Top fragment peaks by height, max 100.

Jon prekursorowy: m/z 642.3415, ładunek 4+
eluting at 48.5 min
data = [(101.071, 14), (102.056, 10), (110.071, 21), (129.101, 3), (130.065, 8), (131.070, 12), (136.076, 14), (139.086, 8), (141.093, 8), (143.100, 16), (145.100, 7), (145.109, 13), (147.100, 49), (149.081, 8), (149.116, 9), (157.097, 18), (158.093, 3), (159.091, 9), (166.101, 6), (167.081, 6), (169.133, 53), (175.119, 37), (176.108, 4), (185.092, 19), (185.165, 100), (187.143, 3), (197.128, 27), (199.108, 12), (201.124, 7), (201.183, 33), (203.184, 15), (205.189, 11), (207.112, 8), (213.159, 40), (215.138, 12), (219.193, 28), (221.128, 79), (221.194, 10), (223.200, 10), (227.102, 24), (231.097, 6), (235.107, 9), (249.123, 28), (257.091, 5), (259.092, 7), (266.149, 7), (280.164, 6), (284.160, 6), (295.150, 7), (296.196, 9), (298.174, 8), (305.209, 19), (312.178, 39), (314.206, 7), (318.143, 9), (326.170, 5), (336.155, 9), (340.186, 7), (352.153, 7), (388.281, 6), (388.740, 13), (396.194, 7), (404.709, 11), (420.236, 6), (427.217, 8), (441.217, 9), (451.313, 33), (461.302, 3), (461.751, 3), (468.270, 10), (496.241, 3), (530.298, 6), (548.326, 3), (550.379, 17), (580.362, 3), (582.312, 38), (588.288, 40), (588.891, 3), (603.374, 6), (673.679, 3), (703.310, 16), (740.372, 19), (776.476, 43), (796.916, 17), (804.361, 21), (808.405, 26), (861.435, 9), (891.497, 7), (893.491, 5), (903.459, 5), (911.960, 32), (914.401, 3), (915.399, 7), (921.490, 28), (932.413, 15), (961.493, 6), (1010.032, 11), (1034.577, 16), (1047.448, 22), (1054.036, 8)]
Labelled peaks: 101.071 (immonium Q), 102.056 (immonium E), 110.071 (immonium H), 158.093 (y1-NH3), 175.119 (y1), 185.165 (a2), 213.159 (b2), 235.107 (y5 3+), 266.149 (int. SPV-H2O), 280.164 (int. PVT-H2O), 284.160 (int. SPV), 295.150 (y2-NH3), 296.196 (b3-H2O), 298.174 (int. PVT), 305.209 (tag ion), 312.178 (y2), 314.206 (b3), 318.143 (int. TFS-H2O), 336.155 (int. TFS), 352.153 (y5 2+), 427.217 (int. PVTE), 441.217 (y3), 530.298 (b5-H2O), 588.288 (y4), 673.679 (y14 3+), 703.310 (y5), 740.372 (y9 2+), 776.476 (int. TELK[+304.2054]), 796.916 (y10 2+), 804.361 (y6), 861.435 (y11 2+), 903.459 (y12-NH3 2+), 911.960 (y12 2+), 914.401 (y7-H2O), 915.399 (y7-NH3), 932.413 (y7), 961.493 (y13 2+), 1010.032 (y14 2+), 1047.448 (y8)
Suggested sequence: VLTFSPVTELK[+304.2054]DQTDFEHR
Assignment confidence: very high, 99%
Modified residues: an iTRAQ 8-plex tag on K11; Molecular formula: C108[13C]7H180N29[15N]O36; Theoretical neutral mass: 2565.3382 Da; Share of listed intensity explained: 43%; Cleavages seen: 16 of 18; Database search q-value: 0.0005; Source protein: ATP-dependent 6-phosphofructokinase (PFK, A0A142G5I6); Location: 716-734; Taxon: Ctenopharyngodon idella; Measured neutral mass: 2565.337 Da; Stretches of unproven order: V1-L2, F4-S5

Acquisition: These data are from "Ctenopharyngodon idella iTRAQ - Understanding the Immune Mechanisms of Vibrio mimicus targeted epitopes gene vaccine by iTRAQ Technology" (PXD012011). The biological source of the sample is Ctenopharyngodon idella. Digestion protease: trypsin. Measurements were performed with Q Exactive as the instrument.